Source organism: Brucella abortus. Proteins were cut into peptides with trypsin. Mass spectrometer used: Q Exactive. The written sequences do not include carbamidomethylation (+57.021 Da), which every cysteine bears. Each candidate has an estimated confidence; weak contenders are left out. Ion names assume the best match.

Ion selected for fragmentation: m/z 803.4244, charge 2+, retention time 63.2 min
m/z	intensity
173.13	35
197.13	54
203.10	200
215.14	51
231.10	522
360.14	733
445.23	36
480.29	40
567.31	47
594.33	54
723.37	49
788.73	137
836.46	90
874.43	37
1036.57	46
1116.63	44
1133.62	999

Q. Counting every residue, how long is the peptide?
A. 14 residues in total.

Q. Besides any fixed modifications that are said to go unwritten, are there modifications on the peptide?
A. No, none to report.

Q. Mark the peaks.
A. 594.33 is y5, 723.37 is y6 +E, 836.46 is y7 +I, 1036.57 is y9 +SL, 1133.62 is y10 +P, 567.31 is y10^2, 231.10 is b2 +TE, 360.14 is b3 +E, 203.10 is a2

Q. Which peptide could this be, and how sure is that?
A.
1) TEEIPSLIENYGIK 99%

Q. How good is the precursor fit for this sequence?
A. That is an error of +2.8 ppm, since the calculated m/z is 803.4222.

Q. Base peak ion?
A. m/z 1133.62 represents y10, namely the last 10 residues (PSLIENYGIK), charge 1+.